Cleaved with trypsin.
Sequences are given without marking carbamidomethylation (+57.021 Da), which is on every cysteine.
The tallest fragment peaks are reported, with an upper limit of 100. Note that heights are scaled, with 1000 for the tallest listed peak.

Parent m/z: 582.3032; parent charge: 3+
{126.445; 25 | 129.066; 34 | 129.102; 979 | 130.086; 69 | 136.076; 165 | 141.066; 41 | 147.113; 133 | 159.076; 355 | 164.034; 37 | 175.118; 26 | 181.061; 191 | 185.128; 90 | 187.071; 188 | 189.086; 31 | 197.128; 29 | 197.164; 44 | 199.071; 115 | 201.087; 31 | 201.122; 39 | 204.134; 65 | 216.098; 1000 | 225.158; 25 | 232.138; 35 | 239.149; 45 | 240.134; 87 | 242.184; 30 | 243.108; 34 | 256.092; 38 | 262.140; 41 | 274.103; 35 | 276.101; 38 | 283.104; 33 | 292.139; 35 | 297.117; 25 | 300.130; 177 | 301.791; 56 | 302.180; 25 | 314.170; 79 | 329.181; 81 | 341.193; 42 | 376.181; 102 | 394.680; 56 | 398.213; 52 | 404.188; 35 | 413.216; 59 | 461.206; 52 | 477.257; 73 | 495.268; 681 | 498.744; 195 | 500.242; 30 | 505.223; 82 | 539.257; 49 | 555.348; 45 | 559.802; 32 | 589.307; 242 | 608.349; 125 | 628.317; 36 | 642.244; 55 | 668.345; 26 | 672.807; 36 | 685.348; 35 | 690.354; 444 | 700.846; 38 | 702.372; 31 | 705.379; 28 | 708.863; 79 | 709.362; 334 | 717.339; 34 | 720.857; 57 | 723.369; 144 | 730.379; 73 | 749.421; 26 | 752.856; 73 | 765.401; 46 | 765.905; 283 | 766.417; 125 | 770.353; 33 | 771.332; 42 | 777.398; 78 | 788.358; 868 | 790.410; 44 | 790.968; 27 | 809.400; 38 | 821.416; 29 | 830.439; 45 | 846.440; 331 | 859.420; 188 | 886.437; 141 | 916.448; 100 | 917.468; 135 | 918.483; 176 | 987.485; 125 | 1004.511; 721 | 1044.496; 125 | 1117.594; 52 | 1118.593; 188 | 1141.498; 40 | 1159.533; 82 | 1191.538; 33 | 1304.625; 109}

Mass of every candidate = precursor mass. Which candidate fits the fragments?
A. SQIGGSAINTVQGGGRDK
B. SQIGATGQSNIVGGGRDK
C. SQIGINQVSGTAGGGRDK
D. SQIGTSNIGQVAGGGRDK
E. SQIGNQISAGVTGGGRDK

Answer: E

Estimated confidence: very high
Fragment assignments: b2 = 216.10; y1-H2O = 129.10; y11 = 1004.51; y7 = 690.35; y9 = 846.44; y6 = 589.31; GNQ internal = 300.13; y1 = 147.11; y11-NH3 = 987.49; b2-NH3 = 199.07; b3 = 329.18; y15^2 = 708.86; y1-NH3 = 130.09; QIGN internal = 413.22; y12 = 1117.59; y16^2 = 765.40; y2 = 262.14; b5 = 500.24